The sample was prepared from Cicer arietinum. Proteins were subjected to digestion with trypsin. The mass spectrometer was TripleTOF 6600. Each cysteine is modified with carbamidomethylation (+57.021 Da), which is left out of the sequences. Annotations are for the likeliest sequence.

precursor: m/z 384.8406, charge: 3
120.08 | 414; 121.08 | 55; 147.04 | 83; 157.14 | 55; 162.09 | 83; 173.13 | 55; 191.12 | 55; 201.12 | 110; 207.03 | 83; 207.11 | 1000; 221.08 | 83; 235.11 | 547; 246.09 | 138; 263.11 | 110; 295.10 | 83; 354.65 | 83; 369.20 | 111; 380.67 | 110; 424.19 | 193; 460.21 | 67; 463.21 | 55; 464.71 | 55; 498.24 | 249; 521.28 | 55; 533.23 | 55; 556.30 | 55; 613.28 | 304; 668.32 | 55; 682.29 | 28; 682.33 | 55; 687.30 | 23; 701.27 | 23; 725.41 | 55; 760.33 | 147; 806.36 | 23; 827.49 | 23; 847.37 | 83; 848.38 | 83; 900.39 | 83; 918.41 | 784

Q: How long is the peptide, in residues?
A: 10 amino acid residues.

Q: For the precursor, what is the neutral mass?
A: (m/z − 1.00728) × 3 = 1151.500 Da.

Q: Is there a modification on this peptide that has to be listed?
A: Negative.

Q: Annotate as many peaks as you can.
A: 369.20 = y3 +HGR, 498.24 = y4 +E, 613.28 = y5 +D, 760.33 = y6 +F, 380.67 = y6 2+, 847.37 = y7 +S, 424.19 = y7 2+, 918.41 = y8 +A, 235.11 = b2 +SF, 900.39 = y8-H2O, 207.11 = a2, 120.08 = imm(F), 848.38 = y7 isotope

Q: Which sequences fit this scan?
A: SFASFDEHGR 99%

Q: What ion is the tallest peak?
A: m/z 207.11 represents a2, namely the first 2 residues (SF), charge 1+, minus CO.

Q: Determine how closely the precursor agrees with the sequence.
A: m/z calculated: 384.8405. Resulting error: +0.3 ppm.

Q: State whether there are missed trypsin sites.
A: Zero.